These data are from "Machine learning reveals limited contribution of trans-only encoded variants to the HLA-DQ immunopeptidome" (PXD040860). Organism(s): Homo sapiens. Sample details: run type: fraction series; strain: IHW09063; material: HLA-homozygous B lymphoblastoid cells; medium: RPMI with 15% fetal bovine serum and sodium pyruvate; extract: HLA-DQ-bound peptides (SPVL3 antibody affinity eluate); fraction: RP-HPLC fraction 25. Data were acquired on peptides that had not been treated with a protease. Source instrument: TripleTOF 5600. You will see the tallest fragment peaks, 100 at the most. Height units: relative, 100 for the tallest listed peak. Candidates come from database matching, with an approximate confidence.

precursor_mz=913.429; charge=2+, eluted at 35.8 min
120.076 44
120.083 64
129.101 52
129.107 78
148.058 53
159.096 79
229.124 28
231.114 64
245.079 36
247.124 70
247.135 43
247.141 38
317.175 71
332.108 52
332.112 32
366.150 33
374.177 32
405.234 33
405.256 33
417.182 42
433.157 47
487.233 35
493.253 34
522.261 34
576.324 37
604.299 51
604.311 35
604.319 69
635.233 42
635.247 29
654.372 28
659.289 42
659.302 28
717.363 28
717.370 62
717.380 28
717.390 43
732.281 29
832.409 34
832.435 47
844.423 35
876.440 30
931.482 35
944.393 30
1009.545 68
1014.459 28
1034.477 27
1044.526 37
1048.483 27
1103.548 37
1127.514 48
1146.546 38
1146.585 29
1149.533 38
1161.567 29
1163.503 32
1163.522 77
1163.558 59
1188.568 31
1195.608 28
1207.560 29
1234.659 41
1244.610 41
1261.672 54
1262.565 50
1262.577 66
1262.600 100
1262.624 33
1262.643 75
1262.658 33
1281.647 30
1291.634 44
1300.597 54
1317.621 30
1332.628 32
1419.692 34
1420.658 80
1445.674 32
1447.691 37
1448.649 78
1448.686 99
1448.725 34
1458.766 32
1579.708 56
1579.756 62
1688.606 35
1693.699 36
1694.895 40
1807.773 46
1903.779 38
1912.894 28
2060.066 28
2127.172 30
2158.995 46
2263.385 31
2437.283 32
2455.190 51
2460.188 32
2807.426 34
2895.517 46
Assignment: FDKNVLDSEDVWMVE - 0.99
Intensity explained: 20% | Cleavages seen: 9 of 14 | Protein: Protein disulfide-isomerase A6 (PDIA6, Q15084) | Neutral mass: 1824.843 Da
Fragment ions: 120.083 imm F, 148.058 y1, 229.124 y2-H2O, 247.124 y2, 374.177 b3-NH3, 487.233 b4-H2O, 604.311 b5, 717.390 b6, 832.409 b7, 1048.483 b9, 1163.522 b10, 1244.610 b11-H2O, 1262.600 b11, 1420.658 a12, 1448.686 b12, 1579.708 b13